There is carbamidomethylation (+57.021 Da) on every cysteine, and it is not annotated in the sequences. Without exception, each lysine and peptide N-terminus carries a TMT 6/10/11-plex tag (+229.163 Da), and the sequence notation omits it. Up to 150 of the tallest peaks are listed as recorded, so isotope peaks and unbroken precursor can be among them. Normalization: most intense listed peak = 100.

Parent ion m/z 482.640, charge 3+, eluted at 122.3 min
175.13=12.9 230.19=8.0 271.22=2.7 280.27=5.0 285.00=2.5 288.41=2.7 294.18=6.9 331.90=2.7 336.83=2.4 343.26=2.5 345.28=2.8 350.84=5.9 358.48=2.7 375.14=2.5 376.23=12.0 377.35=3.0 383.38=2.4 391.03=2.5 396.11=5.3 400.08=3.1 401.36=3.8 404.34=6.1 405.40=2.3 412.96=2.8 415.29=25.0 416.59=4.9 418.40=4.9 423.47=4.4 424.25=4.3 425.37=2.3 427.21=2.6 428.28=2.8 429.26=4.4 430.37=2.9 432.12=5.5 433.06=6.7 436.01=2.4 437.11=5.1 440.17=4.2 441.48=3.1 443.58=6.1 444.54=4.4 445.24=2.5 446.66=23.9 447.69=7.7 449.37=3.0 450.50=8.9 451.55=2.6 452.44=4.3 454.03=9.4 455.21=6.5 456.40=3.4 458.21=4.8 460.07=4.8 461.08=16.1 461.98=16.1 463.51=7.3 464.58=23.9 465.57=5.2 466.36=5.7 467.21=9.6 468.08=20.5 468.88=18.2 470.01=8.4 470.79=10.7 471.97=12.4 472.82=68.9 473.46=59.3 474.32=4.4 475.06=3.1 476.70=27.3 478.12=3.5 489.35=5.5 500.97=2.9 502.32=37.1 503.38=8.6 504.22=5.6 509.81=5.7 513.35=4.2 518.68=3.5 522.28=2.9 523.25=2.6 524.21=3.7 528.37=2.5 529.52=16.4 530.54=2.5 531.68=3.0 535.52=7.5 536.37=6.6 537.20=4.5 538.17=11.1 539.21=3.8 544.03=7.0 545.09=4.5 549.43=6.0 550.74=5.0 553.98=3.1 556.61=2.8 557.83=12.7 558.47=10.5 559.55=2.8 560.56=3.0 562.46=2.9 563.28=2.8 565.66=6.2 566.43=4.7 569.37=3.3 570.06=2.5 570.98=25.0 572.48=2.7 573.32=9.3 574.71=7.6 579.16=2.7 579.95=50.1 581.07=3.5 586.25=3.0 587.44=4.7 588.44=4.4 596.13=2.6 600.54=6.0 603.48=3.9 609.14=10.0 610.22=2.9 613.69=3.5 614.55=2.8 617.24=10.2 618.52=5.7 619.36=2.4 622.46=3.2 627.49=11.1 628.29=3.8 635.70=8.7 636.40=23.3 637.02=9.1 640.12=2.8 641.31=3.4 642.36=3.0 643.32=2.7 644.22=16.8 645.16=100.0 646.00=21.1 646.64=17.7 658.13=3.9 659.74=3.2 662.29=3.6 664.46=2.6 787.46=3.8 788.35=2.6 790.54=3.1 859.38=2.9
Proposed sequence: KLEDLTLR (high)
Mods: only the fixed ones
Monoisotopic mass: 1444.9019 Da
Share of listed intensity explained: 26%
Protein's organism: Rattus norvegicus
Neutral mass: 1444.898 Da
Order not shown by the fragments: L2-E3
Fragment annotation: 175.13 y1 | 415.29 b3(2+) | 472.82 b4(2+) | 476.70 p-18(3+) | 502.32 y4 | 503.38 y4+i | 529.52 b5(2+) | 570.98 b6-18(2+) | 579.95 b6(2+) | 587.44 b1 | 617.24 y5 | 627.49 b7-18(2+) | 636.40 b7(2+)

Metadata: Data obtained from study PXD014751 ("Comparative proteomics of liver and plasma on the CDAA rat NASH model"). organism=Rattus norvegicus. Sample details: strain: Han Wistar (RjHan:WI); time: 12 weeks on diet; diet: CDAA and CSAA animals mixed in one TMT plex. The peptides result from digestion with trypsin. Instrument: Orbitrap Fusion Lumos; fragmentation: CID. Fragment masses are of low resolution, good to about 0.5 m/z.